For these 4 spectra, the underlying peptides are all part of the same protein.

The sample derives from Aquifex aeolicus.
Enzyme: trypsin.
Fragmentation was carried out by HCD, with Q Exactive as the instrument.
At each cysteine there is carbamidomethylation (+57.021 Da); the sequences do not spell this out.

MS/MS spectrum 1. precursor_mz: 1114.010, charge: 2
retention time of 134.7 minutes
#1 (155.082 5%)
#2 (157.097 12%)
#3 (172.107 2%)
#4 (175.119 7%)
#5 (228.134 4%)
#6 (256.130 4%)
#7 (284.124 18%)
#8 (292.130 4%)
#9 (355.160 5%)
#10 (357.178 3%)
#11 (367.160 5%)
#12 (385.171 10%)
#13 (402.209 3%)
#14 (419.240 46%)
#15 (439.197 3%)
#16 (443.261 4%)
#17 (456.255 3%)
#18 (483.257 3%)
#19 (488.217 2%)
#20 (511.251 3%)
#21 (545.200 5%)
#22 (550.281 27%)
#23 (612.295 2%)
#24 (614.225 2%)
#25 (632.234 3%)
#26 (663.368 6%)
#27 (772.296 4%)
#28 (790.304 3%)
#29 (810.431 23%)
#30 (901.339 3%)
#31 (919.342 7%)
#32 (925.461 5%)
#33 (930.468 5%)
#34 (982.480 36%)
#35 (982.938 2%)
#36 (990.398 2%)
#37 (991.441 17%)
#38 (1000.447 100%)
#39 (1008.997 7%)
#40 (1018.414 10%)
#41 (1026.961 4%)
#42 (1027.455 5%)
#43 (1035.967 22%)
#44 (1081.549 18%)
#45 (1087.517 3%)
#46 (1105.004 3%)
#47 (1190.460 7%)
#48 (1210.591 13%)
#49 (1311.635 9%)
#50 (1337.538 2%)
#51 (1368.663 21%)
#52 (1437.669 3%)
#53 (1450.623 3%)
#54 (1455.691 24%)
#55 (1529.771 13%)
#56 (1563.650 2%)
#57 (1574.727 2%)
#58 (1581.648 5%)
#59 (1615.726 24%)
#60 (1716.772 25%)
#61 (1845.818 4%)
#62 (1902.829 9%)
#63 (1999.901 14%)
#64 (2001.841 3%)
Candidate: GVAPGETCSGTEVGDFIMPFR (prob. 99%)
Peak annotations: y1 at 175.119, y3 at 419.240, y4 at 550.281, y5 at 663.368, y6 at 810.431, y7 at 925.461, y8 at 982.480, y9 at 1081.549, y10 at 1210.591, y11 at 1311.635, y12 at 1368.663, y13 at 1455.691, y14 at 1615.726, y15 at 1716.772, y16 at 1845.818, y17 at 1902.829, y18 at 1999.901, y18^2+ at 1000.447, y19^2+ at 1035.967, b2 at 157.097, b3 at 228.134, b6 at 511.251, b7 at 612.295, y18-18^2+ at 991.441, y19-18^2+ at 1026.961, y19-17^2+ at 1027.455, a6 at 483.257, parent-18^2+ at 1105.004, int(PG) at 155.082, int(PGE) at 284.124, int(APGE) at 355.160, int(PGET) at 385.171, int(PGETC) at 545.200, int(PGETCS) at 632.234

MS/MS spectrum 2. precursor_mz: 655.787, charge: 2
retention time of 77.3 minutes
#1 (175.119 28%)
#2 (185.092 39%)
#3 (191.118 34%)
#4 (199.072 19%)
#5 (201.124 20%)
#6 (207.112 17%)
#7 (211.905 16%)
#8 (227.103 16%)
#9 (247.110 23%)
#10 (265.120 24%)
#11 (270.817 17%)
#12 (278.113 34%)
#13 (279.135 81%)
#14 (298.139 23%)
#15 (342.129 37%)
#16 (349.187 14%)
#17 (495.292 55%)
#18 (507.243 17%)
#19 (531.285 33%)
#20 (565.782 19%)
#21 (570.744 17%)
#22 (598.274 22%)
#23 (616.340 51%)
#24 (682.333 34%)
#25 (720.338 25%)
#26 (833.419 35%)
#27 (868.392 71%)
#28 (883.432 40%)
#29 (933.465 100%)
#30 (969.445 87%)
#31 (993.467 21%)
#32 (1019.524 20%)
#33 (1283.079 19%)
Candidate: DPETGEYTGWR (prob. 99%)
Peak annotations: y1 at 175.119, y5 at 682.333, y7 at 868.392, y8 at 969.445, y10^2+ at 598.274, b3 at 342.129, a2 at 185.092

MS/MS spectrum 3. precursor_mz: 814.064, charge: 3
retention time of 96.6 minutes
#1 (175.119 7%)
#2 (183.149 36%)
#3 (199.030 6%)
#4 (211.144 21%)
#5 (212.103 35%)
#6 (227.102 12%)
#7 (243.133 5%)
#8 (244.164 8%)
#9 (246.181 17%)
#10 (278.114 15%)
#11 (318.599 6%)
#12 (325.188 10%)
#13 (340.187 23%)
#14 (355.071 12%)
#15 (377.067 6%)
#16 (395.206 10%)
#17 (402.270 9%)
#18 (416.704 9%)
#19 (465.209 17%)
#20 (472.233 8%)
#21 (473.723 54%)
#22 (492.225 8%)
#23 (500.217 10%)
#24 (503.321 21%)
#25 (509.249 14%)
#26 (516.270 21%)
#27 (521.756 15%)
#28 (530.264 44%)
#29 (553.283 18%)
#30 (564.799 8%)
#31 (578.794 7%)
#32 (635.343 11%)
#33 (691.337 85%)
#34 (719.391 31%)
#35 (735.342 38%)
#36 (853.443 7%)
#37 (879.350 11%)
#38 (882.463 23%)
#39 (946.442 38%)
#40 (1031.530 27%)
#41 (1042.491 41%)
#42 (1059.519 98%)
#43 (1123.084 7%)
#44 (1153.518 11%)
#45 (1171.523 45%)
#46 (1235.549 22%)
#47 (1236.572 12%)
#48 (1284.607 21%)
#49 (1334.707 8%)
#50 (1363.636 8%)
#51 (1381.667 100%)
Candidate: KEHNPEPNIPLECYTDTGVVK (prob. 99%)
Peak annotations: y2 at 246.181, y4 at 402.270, y5 at 503.321, y7 at 719.391, y8 at 882.463, y9 at 1042.491, y9^2+ at 521.756, y10 at 1171.523, y11 at 1284.607, y12 at 1381.667, y12^2+ at 691.337, y15^2+ at 853.443, b3 at 395.206, b4 at 509.249, b6 at 735.342, b7^2+ at 416.704, b8 at 946.442, b8^2+ at 473.723, b9 at 1059.519, b9^2+ at 530.264, b10^2+ at 578.794, b11^2+ at 635.343, y10-18 at 1153.518, y12-18 at 1363.636, b4-17 at 492.225, b8-17^2+ at 465.209, a9 at 1031.530, int(IP-28) at 183.149, int(IP) at 211.144, int(NP) at 212.103, int(PE) at 227.102, int(LE) at 243.133, int(PNI) at 325.188, int(PLE) at 340.187, int(PLEC) at 500.217

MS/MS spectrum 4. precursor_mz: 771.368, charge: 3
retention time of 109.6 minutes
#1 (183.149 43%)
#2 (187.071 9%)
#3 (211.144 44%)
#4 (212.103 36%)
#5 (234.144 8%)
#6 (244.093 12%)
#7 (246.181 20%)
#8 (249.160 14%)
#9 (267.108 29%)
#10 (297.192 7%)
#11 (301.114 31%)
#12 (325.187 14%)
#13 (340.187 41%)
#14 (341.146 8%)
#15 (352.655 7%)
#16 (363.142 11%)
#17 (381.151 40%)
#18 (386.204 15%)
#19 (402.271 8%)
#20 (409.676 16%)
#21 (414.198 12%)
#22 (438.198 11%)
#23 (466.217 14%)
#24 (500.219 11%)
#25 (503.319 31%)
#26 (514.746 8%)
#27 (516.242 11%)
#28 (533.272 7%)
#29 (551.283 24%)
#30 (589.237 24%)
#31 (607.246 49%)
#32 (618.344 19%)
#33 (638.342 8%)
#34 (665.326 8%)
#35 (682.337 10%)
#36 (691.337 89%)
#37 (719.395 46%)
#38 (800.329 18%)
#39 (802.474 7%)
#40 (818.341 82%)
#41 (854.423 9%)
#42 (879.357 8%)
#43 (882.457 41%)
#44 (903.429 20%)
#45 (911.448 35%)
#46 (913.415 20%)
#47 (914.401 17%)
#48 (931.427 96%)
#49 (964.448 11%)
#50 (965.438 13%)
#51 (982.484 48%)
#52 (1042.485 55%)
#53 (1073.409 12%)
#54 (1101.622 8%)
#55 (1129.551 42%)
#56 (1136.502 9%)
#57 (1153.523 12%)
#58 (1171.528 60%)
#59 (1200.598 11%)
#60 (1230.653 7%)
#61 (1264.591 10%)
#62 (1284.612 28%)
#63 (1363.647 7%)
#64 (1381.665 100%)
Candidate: EHNPEPNIPLECYTDTGVVK (prob. 99%)
Peak annotations: y2 at 246.181, y4 at 402.271, y5 at 503.319, y6 at 618.344, y7 at 719.395, y8 at 882.457, y9 at 1042.485, y10 at 1171.528, y11 at 1284.612, y12 at 1381.665, y12^2+ at 691.337, b2 at 267.108, b3 at 381.151, b5 at 607.246, b6^2+ at 352.655, b7 at 818.341, b7^2+ at 409.676, b8 at 931.427, b8^2+ at 466.217, b9^2+ at 514.746, y10-18 at 1153.523, y12-18 at 1363.647, y12-18^2+ at 682.337, b3-18 at 363.142, b5-18 at 589.237, b7-18 at 800.329, b8-18 at 913.415, b8-17 at 914.401, a8 at 903.429, int(IP-28) at 183.149, int(IP) at 211.144, int(NP) at 212.103, int(PNI) at 325.187, int(PLE) at 340.187, int(NPE) at 341.146, int(NPEP) at 438.198, int(PLEC) at 500.219, int(PEPNI) at 551.283

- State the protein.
  Uncharacterized lipoprotein aq_1262 (aq_1262, O67301).

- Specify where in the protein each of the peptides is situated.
  KEHNPEPNIPLECYTDTGVVK (37-57), EHNPEPNIPLECYTDTGVVK (38-57), DPETGEYTGWR (175-185), GVAPGETCSGTEVGDFIMPFR (238-258).

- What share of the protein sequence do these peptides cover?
  9% coverage, from 53 of 564 residues.